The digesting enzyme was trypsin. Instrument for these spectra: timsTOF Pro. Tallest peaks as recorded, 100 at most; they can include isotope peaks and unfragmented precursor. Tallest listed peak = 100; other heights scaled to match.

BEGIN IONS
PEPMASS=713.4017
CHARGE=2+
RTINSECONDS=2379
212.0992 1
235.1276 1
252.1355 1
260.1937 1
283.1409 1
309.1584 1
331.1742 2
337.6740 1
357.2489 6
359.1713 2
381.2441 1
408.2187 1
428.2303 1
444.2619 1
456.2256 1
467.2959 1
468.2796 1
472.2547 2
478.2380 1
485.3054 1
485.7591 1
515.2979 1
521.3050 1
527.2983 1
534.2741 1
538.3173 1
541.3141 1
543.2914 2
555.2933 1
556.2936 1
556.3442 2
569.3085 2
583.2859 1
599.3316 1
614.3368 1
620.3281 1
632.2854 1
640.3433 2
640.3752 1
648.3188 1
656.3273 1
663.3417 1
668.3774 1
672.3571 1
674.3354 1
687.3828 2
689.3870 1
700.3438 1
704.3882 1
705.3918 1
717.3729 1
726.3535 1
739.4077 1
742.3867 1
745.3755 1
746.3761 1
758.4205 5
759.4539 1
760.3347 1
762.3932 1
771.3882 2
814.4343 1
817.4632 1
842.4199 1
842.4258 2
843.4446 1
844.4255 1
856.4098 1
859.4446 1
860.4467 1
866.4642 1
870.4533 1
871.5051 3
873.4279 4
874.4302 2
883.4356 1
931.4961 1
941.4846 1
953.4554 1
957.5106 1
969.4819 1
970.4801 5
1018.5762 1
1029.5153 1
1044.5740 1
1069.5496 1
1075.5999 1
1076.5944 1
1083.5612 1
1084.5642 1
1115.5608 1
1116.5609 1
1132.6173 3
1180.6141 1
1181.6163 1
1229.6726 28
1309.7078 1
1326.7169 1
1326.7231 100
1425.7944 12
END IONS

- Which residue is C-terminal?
  K = lysine.

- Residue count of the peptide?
  It contains 14 residues.

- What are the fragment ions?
  260.1937 = y2 +LK, 357.2489 = y3 +P, 485.3054 = y4 +Q, 556.3442 = y5 +A, 687.3828 = y6 +M, 758.4205 = y7 +A, 871.5051 = y8 +I, 1018.5762 = y9 +F, 1075.5999 = y10 +G, 1132.6173 = y11 +G, 1229.6726 = y12 +P, 1326.7231 = y13 +P, 408.2187 = b5, 555.2933 = b6 +F, 668.3774 = b7 +I, 739.4077 = b8 +A, 870.4533 = b9 +M, 941.4846 = b10 +A, 1069.5496 = b11 +Q, 467.2959 = y4-H2O, 468.2796 = y4-NH3, 1309.7078 = y13-NH3, 527.2983 = a6, 704.3882 = precursor-H2O^2, 1425.7944 = precursor, 252.1355 = internal PPG, 359.1713 = internal PGGF, 456.2256 = internal PPGGF, 472.2547 = internal PGGFI, 543.2914 = internal PGGFIA, 569.3085 = internal PPGGFI

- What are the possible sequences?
  * VPPGGFIAMAQPLK (prob. 99%)

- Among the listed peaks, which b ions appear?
  b5, b6, b7, b8, b9, b10 and b11.

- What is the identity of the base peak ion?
  The ion at m/z 1326.7231 is y13, corresponding to the last 13 residues (PPGGFIAMAQPLK), charge 1+.

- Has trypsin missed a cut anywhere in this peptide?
  No site was missed.